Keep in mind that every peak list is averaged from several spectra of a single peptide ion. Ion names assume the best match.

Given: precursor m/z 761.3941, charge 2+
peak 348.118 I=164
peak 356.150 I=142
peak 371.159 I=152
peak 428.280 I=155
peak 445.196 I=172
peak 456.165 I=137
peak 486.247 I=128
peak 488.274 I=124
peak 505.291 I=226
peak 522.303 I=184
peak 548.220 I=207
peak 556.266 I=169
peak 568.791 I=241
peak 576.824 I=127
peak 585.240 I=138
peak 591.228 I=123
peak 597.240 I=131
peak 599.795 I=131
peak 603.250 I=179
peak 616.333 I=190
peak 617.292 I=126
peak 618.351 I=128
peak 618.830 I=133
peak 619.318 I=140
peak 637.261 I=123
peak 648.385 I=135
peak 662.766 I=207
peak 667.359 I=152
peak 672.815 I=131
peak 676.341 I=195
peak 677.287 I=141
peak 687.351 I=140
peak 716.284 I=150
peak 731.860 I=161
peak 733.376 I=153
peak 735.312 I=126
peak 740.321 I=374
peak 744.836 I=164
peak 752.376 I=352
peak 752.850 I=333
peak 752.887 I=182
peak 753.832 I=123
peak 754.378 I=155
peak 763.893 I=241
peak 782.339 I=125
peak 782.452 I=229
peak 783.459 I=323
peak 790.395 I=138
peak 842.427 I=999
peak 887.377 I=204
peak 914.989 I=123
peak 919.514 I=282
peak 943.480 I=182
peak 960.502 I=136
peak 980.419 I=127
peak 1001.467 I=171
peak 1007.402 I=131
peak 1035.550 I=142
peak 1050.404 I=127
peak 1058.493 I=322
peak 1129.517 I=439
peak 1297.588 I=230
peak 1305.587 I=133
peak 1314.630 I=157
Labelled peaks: y4 522.303, y6 782.452, y7 919.514, y10²⁺ 618.830, b6 603.250, b7 740.321, b8 887.377, y4-NH3 505.291, y5-NH3 618.351, b6-H2O 585.240, precursor-H2O²⁺ 752.376, precursor-NH3²⁺ 752.887
Leading candidate: GDITTN(deam)HFLPIHR (prob. 90%)
Mods: deamidation on N6
Calculated monoisotopic mass: 1520.7736 Da
Matched intensity: 21%

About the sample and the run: Species: Zea mays. Fragmentation method: CID.